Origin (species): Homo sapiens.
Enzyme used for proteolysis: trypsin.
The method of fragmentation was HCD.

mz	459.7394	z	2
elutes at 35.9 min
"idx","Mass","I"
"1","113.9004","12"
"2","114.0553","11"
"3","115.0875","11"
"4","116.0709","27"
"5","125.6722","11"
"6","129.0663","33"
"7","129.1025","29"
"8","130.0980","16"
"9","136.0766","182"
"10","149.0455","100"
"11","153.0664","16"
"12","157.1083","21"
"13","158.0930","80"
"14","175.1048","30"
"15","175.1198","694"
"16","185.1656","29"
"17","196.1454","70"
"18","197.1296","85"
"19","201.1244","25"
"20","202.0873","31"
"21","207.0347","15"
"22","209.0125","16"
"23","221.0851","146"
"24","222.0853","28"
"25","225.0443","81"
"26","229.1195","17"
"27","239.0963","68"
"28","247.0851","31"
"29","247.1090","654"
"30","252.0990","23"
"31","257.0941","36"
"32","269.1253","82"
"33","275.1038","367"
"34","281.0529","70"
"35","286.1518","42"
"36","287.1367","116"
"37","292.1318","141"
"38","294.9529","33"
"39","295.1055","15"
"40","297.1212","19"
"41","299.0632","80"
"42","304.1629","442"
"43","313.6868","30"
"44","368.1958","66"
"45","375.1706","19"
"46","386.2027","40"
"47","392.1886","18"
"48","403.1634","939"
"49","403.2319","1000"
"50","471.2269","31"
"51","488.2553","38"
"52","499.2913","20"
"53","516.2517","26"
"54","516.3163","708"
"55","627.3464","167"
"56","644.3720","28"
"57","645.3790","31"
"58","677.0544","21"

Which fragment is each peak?
y1	175.1198
y2	304.1629
y3	403.2319
y4	516.3163
y5	644.3720
b2	275.1038
b3	403.1634
b4	516.2517
y1-H2O	157.1083
y1-NH3	158.0930
y2-H2O	286.1518
y2-NH3	287.1367
y3-NH3	386.2027
y4-NH3	499.2913
y5-NH3	627.3464
y5-H2O^2	313.6868
b2-H2O	257.0941
a2	247.1090
a3	375.1706
a4	488.2553
VE-CO internal	201.1244
VE internal	229.1195
YQ internal	292.1318
Imm-Y	136.0766

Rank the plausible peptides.
[Gln->pyro-Glu]-QYQIVER
Match probability: 99%

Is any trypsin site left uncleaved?
No.

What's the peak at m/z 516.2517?
The peak at m/z 516.2517 is the ion b4, which here means the first 4 residues (QYQI), charge 1+.